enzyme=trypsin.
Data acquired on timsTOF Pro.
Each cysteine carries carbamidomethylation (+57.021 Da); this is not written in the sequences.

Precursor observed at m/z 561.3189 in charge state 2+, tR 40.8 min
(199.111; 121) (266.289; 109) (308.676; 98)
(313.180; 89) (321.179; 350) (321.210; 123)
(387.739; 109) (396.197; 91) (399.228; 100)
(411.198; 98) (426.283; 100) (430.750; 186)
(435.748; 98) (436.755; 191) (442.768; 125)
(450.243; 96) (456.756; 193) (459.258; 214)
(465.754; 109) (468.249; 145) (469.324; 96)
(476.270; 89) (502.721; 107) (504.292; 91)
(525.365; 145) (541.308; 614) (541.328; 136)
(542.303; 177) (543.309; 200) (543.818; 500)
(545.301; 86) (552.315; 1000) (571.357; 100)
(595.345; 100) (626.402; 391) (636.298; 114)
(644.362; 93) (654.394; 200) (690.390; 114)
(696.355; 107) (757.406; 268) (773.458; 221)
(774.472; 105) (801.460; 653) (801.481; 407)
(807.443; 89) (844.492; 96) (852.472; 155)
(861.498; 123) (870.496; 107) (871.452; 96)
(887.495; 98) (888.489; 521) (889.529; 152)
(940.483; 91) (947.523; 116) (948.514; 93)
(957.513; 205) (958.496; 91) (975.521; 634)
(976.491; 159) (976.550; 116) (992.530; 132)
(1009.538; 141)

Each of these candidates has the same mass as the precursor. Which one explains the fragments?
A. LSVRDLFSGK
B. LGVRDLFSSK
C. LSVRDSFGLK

Answer: B
Matched ions (b and y): 1 for A, 11 for B and 1 for C.

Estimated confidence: 0.99
Interpreted peaks:
321.179 y3
468.249 y4
696.355 y6
852.472 y7
476.270 y8²⁺
426.283 b4
541.308 b5
654.394 b6
801.460 b7
888.489 b8
975.521 b9
450.243 y4-H2O
870.496 b8-H2O
871.452 b8-NH3
435.748 b8-H2O²⁺
957.513 b9-H2O
958.496 b9-NH3
626.402 a6
552.315 precursor-H2O²⁺